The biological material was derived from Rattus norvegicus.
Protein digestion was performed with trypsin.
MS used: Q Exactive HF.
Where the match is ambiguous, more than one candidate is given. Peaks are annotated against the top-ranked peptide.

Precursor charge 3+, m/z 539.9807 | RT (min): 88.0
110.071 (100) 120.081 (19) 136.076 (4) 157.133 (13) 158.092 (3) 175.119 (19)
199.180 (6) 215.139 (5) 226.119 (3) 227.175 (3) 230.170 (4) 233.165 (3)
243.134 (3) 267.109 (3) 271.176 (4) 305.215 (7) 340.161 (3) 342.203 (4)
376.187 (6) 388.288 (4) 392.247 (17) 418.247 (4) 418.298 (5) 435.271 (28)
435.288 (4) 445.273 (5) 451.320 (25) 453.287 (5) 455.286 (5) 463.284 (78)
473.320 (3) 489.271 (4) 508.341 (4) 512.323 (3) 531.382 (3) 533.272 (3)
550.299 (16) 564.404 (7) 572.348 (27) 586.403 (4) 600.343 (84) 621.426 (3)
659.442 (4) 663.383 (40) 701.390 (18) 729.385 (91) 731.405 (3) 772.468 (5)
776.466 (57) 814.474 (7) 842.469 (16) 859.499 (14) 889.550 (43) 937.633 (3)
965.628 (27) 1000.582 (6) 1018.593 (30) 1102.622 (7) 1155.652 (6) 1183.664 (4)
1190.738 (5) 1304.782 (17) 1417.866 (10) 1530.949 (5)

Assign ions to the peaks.
110.071  imm(H)
120.081  imm(F)
158.092  y1-NH3
175.119  y1
199.180  internal II-CO
215.139  internal EI-CO
227.175  internal II
243.134  internal EI
267.109  internal HE
271.176  y2-NH3
305.215  cleaved tag
342.203  internal ILD
376.187  internal LDF
392.247  b1
418.247  y3-NH3
435.271  y3
435.288  a2
455.286  internal IILD
463.284  b2
489.271  internal ILDF
533.272  y4-NH3
550.299  y4
572.348  a3
600.343  b3
663.383  y5
701.390  a4
729.385  b4
776.466  y6
814.474  a5
842.469  b5
889.550  y7
1000.582  y8-H2O
1018.593  y8
1155.652  y9
1183.664  b8

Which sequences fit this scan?
  [TMTpro]-SAHEIILDFIR (prob. 0.99)

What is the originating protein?
Spire-type actin nucleation factor 1 (Spire1, A0A0G2JZR0), residues 320 to 330; it is shared, with other genes numbering 1.

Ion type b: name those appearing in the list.
b1, b2, b3, b4, b5 and b8.

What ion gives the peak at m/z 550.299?
m/z 550.299 represents y4, namely the last 4 residues (DFIR), charge 1+.

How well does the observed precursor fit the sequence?
We calculate m/z 539.9810, so the error is -0.5 ppm.